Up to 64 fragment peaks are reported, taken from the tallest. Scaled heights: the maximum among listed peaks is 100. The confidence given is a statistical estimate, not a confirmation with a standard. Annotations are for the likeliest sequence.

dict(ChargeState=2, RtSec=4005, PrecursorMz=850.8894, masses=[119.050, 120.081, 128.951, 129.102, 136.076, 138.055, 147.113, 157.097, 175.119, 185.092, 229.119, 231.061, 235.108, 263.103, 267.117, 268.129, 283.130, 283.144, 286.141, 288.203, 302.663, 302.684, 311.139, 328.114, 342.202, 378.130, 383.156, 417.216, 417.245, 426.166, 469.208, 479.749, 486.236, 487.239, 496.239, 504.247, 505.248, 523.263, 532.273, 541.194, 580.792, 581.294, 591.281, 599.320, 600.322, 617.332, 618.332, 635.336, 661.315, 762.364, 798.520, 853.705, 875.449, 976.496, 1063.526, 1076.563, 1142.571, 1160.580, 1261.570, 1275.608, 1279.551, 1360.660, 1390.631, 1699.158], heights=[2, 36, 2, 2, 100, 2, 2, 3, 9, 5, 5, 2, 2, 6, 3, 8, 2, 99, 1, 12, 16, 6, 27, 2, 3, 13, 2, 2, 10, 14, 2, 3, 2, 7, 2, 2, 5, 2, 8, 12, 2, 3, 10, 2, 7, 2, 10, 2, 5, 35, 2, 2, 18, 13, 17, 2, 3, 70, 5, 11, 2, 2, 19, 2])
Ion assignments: 136.08 is Imm-Y, 283.14 is a2, 1160.58 is y10, 120.08 is Imm-F, 762.36 is y6, 311.14 is b2, 1390.63 is y12, 875.45 is y7, 1063.53 is y9, 426.17 is b3, 976.50 is y8, 378.13 is int(FDD), 288.20 is y2, 541.19 is b4, 1275.61 is y11, 417.25 is y3, 175.12 is y1, 268.13 is int(PST-H2O), 532.27 is y4, 263.10 is int(FD), 661.32 is y5, 185.09 is int(PS), 1142.57 is y10-H2O, 157.10 is int(PS-CO), 581.29 is y10(2+) M+1, 479.75 is y8-H2O(2+), 235.11 is int(FD-CO), 328.11 is int(DDP), 523.26 is y9-H2O(2+), 580.79 is y10(2+), 231.06 is int(DD), 286.14 is int(PST)
Assignment: YFDDPSTITEDEIR
Match probability: 99%
Other candidates: none
Modifications: none; Molecular formula: C74H109N17O29; Mass error: +3.8 ppm; Bonds covered: 12 of 13; Measured neutral mass: 1699.764 Da; Order not shown by the fragments: Y1-F2

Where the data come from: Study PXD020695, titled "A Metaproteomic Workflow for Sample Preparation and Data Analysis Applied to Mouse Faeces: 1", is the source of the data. Recorded for this sample: organism: mouse gut metagenome; material: faeces. enzyme=trypsin. Fragmentation was carried out by HCD, with Q Exactive HF as the instrument.